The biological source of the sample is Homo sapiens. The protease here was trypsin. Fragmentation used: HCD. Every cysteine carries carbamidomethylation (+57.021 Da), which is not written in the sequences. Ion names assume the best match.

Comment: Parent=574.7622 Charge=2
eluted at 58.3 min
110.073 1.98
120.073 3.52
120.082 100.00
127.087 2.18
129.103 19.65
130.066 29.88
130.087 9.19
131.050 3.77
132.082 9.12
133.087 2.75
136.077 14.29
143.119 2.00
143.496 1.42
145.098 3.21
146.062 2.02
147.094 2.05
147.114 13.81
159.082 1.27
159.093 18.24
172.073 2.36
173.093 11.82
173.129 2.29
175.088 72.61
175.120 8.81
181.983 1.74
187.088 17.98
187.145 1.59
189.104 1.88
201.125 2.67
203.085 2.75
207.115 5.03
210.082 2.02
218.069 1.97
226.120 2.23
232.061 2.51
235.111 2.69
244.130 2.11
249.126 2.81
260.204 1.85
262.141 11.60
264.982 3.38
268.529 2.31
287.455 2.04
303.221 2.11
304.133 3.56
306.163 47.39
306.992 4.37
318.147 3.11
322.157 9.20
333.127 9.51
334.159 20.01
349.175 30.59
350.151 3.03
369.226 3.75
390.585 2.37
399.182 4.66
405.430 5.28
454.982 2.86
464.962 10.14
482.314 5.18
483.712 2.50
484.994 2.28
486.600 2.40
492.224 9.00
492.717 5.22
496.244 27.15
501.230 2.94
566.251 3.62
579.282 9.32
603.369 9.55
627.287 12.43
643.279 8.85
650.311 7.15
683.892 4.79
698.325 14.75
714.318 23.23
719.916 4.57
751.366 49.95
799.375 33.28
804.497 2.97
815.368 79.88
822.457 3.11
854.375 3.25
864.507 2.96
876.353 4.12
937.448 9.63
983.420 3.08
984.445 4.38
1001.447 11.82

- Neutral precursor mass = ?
  Computed: 1147.510 Da. Method: (m/z − 1.00728) × 2.

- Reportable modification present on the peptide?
  Yes. Modification list: oxidation on M5.

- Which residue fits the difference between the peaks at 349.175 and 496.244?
  Subtraction gives 147.069, which matches the residue mass of phenylalanine (F) (147.068).

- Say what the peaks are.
  y1 +K 147.114, y2 +D 262.141, y3 +S 349.175, y4 +F 496.244, y5 +M(+15.99) 643.279, y6 +A 714.318, y7 +T 815.368, y8 +W 1001.447, y8^2+ 501.230, b2 +FW 334.159, y1-18 129.103, y1-17 130.087, y2-18 244.130, y5-64 579.282, y7-64 751.366, y7-18^2+ 399.182, y8-64 937.448, y8-18^2+ 492.224, y8-17^2+ 492.717, a2 306.163, p-17^2+ 566.251, int(TA-28) 145.098, int(TA) 173.093, int(FS-28) 207.115, int(FS) 235.111, imm F 120.082, imm W 159.093

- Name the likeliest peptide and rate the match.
  FWTAM(+15.99)FSDK - 99%

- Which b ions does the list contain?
  b2.

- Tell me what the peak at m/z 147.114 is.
  m/z 147.114 is y1: the last residue (K), charge 1+.

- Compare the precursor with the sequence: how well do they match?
  Since the calculated m/z is 574.7577, the error works out to +7.8 ppm.